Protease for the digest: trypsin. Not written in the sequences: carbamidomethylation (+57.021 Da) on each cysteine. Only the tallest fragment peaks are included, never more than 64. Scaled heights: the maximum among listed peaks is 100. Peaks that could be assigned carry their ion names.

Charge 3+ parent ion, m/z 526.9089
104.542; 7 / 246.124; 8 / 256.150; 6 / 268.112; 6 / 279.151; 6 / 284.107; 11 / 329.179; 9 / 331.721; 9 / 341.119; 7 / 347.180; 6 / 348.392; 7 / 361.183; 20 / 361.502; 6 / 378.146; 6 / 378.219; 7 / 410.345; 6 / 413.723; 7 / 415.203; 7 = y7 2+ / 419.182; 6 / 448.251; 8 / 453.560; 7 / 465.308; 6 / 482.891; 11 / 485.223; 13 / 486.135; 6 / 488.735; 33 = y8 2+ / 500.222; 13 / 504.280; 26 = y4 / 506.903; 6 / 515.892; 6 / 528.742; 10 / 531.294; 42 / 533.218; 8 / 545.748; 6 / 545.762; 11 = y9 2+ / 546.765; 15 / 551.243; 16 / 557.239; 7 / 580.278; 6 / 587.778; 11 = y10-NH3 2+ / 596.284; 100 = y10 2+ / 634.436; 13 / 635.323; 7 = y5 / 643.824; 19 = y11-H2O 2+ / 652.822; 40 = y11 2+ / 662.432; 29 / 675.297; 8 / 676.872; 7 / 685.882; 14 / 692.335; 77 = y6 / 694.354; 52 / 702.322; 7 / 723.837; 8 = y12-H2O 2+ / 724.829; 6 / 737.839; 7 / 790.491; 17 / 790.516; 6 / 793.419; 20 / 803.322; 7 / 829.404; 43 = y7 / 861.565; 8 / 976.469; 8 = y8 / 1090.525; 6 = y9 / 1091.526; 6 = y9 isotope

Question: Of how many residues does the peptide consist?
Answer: A total of 13 residues.

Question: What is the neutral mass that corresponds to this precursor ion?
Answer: 1577.705 Da, the result of (m/z minus 1.00728) times 3.

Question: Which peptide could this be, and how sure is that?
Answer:
- NCLTNFHGMDLTR, near certain, 99%

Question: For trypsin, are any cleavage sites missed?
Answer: None.

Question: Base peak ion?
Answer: For m/z 596.284, the assignment is y10 2+: the last 10 residues (TNFHGMDLTR), charge 2+.